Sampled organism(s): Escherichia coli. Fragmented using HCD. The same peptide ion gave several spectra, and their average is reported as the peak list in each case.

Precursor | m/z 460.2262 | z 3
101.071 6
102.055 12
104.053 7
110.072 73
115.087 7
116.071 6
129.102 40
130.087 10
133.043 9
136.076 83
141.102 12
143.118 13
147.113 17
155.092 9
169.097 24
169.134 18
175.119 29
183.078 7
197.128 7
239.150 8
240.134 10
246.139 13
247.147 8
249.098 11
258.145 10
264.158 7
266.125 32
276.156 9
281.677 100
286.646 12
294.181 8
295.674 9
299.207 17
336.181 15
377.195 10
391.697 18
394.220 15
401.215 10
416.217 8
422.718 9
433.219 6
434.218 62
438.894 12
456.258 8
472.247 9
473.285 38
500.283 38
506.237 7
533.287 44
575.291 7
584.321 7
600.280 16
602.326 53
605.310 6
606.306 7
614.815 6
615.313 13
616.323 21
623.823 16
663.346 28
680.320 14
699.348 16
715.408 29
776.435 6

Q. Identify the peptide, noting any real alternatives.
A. C(+57.02)DKPVVM(+15.99)VGAMR
Match probability: 99%

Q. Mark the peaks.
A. 175.12 [y1], 377.20 [y3], 434.22 [y4], 533.29 [y5], 680.32 [y6], 600.28 [b5], 699.35 [b6], 616.32 [y6-CH4SO], 133.04 [a1], 438.89 [p-CH4SO+++], 104.05 [immonium M]

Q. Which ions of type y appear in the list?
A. y1, y3, y4, y5 and y6.

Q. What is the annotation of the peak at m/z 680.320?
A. At m/z 680.320 the ion is y6, which denotes the last 6 residues (MVGAMR), charge 1+.

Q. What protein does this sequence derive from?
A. L-asparaginase 2 (ansB, P00805), residues 127 to 138.

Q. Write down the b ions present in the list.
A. b5 and b6.